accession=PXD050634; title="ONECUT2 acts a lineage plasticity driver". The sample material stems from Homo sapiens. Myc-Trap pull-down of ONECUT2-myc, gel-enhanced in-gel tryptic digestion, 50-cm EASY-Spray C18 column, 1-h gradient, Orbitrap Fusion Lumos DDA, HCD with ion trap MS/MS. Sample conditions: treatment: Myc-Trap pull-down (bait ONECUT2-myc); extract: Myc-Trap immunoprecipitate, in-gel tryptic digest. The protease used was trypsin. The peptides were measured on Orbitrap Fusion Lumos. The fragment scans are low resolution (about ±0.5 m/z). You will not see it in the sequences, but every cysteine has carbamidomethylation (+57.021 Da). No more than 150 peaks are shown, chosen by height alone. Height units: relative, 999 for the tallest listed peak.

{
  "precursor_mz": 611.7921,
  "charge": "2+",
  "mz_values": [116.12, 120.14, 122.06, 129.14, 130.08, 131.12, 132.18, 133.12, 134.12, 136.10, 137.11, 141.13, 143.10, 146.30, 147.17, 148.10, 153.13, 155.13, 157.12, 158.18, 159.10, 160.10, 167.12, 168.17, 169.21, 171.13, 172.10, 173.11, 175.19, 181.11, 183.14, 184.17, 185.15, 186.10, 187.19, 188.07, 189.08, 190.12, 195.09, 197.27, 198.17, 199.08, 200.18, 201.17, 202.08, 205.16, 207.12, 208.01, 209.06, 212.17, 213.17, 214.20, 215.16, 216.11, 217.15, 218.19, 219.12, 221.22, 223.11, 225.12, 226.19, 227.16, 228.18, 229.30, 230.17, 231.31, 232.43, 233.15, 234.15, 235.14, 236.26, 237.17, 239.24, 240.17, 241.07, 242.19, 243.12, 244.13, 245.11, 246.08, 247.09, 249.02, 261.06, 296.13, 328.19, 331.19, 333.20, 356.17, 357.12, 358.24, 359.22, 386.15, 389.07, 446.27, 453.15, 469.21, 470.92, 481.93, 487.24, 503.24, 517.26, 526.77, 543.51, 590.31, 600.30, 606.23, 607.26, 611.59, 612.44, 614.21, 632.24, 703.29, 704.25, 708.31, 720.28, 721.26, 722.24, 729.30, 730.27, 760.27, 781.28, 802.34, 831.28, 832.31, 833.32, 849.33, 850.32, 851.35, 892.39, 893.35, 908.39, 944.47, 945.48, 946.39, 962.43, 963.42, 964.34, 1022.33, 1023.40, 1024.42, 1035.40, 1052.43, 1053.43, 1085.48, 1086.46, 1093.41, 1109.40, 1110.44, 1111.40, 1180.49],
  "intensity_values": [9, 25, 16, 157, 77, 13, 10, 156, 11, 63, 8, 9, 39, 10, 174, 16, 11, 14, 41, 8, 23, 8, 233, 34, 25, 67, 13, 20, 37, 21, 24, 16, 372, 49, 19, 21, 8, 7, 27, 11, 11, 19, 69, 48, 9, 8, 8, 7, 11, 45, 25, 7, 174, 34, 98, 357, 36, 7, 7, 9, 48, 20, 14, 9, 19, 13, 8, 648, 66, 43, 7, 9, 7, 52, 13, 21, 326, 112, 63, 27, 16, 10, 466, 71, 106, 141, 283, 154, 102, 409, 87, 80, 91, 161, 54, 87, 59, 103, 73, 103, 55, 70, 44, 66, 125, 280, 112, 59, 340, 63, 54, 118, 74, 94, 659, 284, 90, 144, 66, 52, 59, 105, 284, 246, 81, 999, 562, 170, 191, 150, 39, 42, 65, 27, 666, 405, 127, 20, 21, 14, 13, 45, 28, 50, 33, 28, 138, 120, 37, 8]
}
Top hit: LGCYELEPNK
Confidence in the match: almost certain, 99%
Precursor error: -0.3 ppm
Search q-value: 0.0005
Precursor neutral mass: 1221.570 Da
Stretches of unproven order: none
Annotation:
- 129.14: y1-H2O
- 136.10: immonium Y
- 143.10: a2
- 147.17: y1
- 171.13: b2
- 243.12: y2-H2O
- 261.06: y2
- 331.19: b3
- 358.24: y3
- 359.22: y3 iso1
- 469.21: y4-H2O
- 487.24: y4
- 600.30: y5
- 708.31: a6
- 729.30: y6
- 730.27: y6 iso1
- 892.39: y7
- 944.47: b8-H2O
- 962.43: b8
- 963.42: b8 iso1
- 1052.43: y8
- 1053.43: y8 iso1
- 1109.40: y9
- 1110.44: y9 iso1